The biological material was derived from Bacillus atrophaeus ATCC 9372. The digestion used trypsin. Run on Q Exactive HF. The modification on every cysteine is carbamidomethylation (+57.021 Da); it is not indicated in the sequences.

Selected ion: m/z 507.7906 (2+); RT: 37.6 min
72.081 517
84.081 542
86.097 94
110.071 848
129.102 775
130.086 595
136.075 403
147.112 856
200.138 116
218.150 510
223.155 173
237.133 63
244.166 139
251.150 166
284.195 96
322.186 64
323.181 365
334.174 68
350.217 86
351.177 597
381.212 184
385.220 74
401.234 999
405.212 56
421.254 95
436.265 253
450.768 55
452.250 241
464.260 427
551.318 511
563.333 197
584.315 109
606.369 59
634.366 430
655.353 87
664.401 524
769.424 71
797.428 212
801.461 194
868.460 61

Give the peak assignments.
147.11 [y1]; 218.15 [y2]; 381.21 [y3]; 452.25 [y4]; 551.32 [y5]; 664.40 [y6]; 801.46 [y7]; 401.23 [y7²⁺]; 450.77 [y8²⁺]; 351.18 [b4]; 464.26 [b5]; 563.33 [b6]; 634.37 [b7]; 797.43 [b8]; 868.46 [b9]; 129.10 [y1-H2O]; 130.09 [y1-NH3]; 200.14 [y2-H2O]; 323.18 [a4]; 436.27 [a5]; 606.37 [a7]; 223.16 [int. HI-CO]; 237.13 [int. VH]; 251.15 [int. HI]; 284.20 [int. IVA]; 334.17 [int. VAY]; 350.22 [int. VHI]; 405.21 [int. VAYA]; 421.25 [int. HIVA]; 72.08 [imm(V)]; 84.08 [imm(K-NH3)]; 86.10 [imm(L/I)]; 110.07 [imm(H)]; 136.08 [imm(Y)]

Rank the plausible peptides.
GGVHIVAYAK, 0.99